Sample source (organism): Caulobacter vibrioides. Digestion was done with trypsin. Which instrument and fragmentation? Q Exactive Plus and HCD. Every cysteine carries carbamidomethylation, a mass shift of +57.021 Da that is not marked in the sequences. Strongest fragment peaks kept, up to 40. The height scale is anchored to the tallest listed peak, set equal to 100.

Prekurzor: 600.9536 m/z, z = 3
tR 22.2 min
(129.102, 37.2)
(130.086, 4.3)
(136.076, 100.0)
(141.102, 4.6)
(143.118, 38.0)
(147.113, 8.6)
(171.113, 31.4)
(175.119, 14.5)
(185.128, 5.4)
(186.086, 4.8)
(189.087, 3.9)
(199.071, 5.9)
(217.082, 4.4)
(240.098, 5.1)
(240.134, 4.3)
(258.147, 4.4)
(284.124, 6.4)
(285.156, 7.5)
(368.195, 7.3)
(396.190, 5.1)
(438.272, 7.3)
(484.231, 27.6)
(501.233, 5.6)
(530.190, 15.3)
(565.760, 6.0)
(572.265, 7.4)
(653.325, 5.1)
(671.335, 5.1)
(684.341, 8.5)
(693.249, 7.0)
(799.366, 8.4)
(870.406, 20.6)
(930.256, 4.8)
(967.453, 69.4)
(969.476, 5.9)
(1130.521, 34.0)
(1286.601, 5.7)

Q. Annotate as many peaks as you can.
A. 147.113 -> y1; 438.272 -> y3; 684.341 -> y5; 799.366 -> y6; 870.406 -> y7; 967.453 -> y8; 484.231 -> y8^2; 1130.521 -> y9; 565.760 -> y9^2; 1286.601 -> y11; 171.113 -> b2; 258.147 -> b3; 572.265 -> b6; 671.335 -> b7; 129.102 -> y1-18; 130.086 -> y1-17; 240.134 -> b3-18; 653.325 -> b7-18; 143.118 -> a2; 186.086 -> internal-QG; 189.087 -> internal-SE-28; 199.071 -> internal-SE-18; 217.082 -> internal-SE; 284.124 -> internal-PAD; 285.156 -> internal-QGV; 530.190 -> internal-PADMD; 136.076 -> imm Y

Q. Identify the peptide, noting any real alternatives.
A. VASEQGVYPADMDYKK
ID confidence: 99%
Not ruled out: -

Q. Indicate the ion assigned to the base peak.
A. m/z 136.076 represents imm Y, namely the immonium ion of tyrosine.